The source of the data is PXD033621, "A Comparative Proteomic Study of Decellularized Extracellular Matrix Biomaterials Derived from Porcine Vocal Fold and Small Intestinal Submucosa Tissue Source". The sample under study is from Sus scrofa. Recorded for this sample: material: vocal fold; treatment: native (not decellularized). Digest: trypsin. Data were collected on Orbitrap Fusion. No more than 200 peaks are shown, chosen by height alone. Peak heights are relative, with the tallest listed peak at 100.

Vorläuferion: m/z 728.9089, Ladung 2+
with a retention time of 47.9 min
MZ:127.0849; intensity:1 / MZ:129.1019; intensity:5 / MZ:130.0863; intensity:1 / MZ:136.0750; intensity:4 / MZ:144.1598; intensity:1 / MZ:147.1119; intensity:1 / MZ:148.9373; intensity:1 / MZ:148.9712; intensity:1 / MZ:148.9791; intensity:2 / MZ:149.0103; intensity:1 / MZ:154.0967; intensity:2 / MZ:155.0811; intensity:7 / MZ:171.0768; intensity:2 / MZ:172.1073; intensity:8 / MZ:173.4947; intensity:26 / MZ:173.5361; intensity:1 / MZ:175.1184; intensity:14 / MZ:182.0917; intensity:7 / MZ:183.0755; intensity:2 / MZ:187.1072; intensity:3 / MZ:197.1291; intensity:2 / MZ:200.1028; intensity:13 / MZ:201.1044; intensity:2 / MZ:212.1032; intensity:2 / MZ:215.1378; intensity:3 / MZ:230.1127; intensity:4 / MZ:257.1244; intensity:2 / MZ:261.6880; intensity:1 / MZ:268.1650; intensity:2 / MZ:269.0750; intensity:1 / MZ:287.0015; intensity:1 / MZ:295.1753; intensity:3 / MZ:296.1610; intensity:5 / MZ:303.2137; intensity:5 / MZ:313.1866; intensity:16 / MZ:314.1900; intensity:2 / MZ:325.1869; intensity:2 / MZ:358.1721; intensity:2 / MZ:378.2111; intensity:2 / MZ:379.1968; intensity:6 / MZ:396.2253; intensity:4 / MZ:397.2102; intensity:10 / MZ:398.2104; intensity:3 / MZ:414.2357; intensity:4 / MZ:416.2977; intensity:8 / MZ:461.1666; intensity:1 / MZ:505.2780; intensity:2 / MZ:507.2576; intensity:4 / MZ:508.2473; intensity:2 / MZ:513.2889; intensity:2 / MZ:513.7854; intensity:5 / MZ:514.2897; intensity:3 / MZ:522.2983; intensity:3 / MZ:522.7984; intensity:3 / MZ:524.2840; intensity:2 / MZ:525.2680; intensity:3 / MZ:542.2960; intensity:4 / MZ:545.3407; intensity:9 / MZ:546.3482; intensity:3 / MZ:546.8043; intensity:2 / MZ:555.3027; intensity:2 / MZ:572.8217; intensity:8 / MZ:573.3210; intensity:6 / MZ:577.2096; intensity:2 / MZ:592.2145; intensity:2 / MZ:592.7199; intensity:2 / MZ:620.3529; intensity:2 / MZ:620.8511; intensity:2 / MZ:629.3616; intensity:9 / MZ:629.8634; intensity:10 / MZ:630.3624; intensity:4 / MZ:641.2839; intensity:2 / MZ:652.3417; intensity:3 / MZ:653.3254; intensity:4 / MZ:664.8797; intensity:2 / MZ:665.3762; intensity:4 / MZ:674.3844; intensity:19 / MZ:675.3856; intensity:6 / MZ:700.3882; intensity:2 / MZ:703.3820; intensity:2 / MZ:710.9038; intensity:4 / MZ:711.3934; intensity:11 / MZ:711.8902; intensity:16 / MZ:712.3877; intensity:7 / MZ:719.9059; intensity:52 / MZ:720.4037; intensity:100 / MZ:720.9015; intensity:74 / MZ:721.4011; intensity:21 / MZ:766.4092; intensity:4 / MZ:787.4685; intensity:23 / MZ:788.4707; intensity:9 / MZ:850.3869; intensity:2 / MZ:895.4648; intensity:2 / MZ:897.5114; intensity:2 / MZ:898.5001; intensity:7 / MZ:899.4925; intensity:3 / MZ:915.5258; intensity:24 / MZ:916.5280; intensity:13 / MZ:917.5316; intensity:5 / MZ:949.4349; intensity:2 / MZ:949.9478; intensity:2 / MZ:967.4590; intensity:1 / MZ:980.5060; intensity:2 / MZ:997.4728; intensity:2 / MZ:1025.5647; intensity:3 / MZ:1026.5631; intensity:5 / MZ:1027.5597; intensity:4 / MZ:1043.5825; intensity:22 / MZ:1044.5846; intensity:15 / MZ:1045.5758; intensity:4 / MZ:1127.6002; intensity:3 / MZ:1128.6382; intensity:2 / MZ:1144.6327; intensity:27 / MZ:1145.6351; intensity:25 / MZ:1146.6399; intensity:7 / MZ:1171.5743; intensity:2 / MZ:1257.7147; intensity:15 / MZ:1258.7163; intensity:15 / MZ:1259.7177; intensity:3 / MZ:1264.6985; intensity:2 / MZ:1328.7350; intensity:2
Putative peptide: QALTQQLEELKR
Confidence: 99%
Other possibilities: none close
Formula: C62H109N19O21
Mass error: -0.9 ppm
Intensity explained: 59%
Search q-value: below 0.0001
Observed mass: 1455.803 Da
Peaks accounted for: 172.1073 -> a2, 175.1184 -> y1, 182.0917 -> b2-H2O, 183.0755 -> b2-NH3, 197.1291 -> int(LT-H2O), 200.1028 -> b2, 201.1044 -> b2+i, 212.1032 -> int(TQ-H2O), 215.1378 -> int(LT), 230.1127 -> int(TQ), 257.1244 -> int(QQ), 295.1753 -> b3-H2O, 296.1610 -> b3-NH3, 303.2137 -> y2, 313.1866 -> b3, 314.1900 -> b3+i, 358.1721 -> int(TQQ), 396.2253 -> b4-H2O, 397.2102 -> b4-NH3, 398.2104 -> b4-NH3+i, 414.2357 -> b4, 416.2977 -> y3, 513.2889 -> y8-H2O^2, 513.7854 -> y8-NH3^2, 514.2897 -> y8-NH3^2+i, 522.2983 -> y8^2, 522.7984 -> y8^2+i, 524.2840 -> b5-H2O, 525.2680 -> b5-NH3, 542.2960 -> b5, 545.3407 -> y4, 546.3482 -> y4+i, 572.8217 -> y9^2, 573.3210 -> y9^2+i, 620.3529 -> y10-H2O^2, 620.8511 -> y10-H2O^2+i, 629.3616 -> y10^2, 629.8634 -> y10^2+i, 630.3624 -> y10^2+2i, 652.3417 -> b6-H2O, 653.3254 -> b6-NH3, 664.8797 -> y11^2, 674.3844 -> y5, 675.3856 -> y5+i, 719.9059 -> p-H2O^2, 766.4092 -> b7-NH3, 787.4685 -> y6, 788.4707 -> y6+i, 897.5114 -> y7-H2O, 898.5001 -> y7-NH3, 915.5258 -> y7, 916.5280 -> y7+i, 917.5316 -> y7+2i, 1025.5647 -> y8-H2O, 1026.5631 -> y8-NH3, 1027.5597 -> y8-NH3+i, 1043.5825 -> y8, 1044.5846 -> y8+i, 1127.6002 -> y9-NH3, 1144.6327 -> y9, 1145.6351 -> y9+i, 1146.6399 -> y9+2i, 1257.7147 -> y10, 1258.7163 -> y10+i, 1259.7177 -> y10+2i, 1264.6985 -> b11-H2O